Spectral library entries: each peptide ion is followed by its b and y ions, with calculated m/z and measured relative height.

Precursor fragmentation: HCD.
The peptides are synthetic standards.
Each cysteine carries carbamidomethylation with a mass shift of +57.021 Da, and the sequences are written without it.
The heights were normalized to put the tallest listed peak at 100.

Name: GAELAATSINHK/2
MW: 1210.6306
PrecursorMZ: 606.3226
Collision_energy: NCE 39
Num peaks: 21
129.066 91 b2
147.113 7 y1
258.108 100 b3
284.172 43 y2
350.193 3 y6(2+)
371.193 16 b4
385.711 3 y7(2+)
398.215 42 y3
421.230 4 y8(2+)
442.230 8 b5
477.772 2 y9(2+)
511.299 9 y4
513.267 3 b6
542.293 1 y10(2+)
598.331 22 y5
614.314 1 b7
699.378 33 y6
770.416 49 y7
841.453 55 y8
954.537 12 y9
1083.579 2 y10

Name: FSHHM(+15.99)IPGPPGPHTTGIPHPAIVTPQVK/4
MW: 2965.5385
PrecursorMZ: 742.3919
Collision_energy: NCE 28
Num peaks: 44
147.113 15 y1
246.181 8 y2
372.167 12 b3
385.176 2 b6(2+)
462.213 5 b8(2+)
471.293 18 y4
476.795 100 y9(2+)
509.226 10 b4
510.740 5 b9(2+)
556.596 5 b16(3+)
587.777 3 b11(2+)
593.851 8 y11(2+)
598.340 4 y17(3+)
626.642 3 b18(3+)
656.261 9 b5
671.409 18 y6
672.328 19 b19(3+)
682.049 13 y20(3+)
701.057 3 y21(3+)
704.679 7 b20(3+)
704.833 5 b13(2+)
728.358 24 b21(3+)
733.408 47 y22(3+)
755.356 2 b14(2+)
766.053 9 b22(3+)
769.345 24 b6
771.102 9 y23(3+)
779.951 5 y15(2+)
784.493 26 y7
799.076 6 b23(3+)
820.114 5 y24(3+)
832.758 6 b24(3+)
834.391 6 b16(2+)
855.530 13 y8
865.800 8 y25(3+)
890.933 41 b17(2+)
907.795 8 b26(3+)
923.419 7 b8
939.459 6 b18(2+)
952.583 39 y9
974.044 9 y19(2+)
1007.989 32 b19(2+)
1099.608 3 y22(2+)
1186.694 3 y11

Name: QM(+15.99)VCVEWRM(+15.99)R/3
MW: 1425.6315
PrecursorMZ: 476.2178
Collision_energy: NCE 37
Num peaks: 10
175.119 75 y1
276.101 11 b2
322.154 6 y2
332.671 57 y4(2+)
375.170 6 b3
397.192 15 y5(2+)
446.727 33 y6(2+)
526.742 100 y7(2+)
576.276 75 y8(2+)
664.335 2 y4

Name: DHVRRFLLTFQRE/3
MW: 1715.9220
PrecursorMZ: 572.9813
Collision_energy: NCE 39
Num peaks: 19
148.060 88 y1
253.093 82 b2
304.162 8 y2
332.686 23 b5(2+)
352.162 12 b3
406.220 3 b6(2+)
432.220 21 y3
462.762 7 b7(2+)
508.263 6 b4
519.304 8 b8(2+)
569.828 28 b9(2+)
579.289 53 y4
605.341 20 y9(2+)
643.362 22 b10(2+)
680.336 100 y5
707.391 20 b11(2+)
793.420 49 y6
906.504 17 y7
1053.573 9 y8

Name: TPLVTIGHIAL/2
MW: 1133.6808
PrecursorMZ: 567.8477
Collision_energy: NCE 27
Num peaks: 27
132.102 8 y1
199.108 34 b2
203.139 15 y2
312.192 60 b3
312.197 60 y6(2+)
316.223 6 y3
362.721 1 y7(2+)
410.240 100 b8(2+)
411.260 45 b4
412.255 7 y8(2+)
453.282 13 y4
466.782 88 b9(2+)
468.797 4 y9(2+)
502.300 95 b10(2+)
510.303 24 y5
512.308 10 b5
517.324 61 y10(2+)
623.388 17 y6
625.392 4 b6
682.413 8 b7
724.435 91 y7
819.472 45 b8
823.504 52 y8
932.556 11 b9
936.588 35 y9
1003.594 6 b10
1033.641 5 y10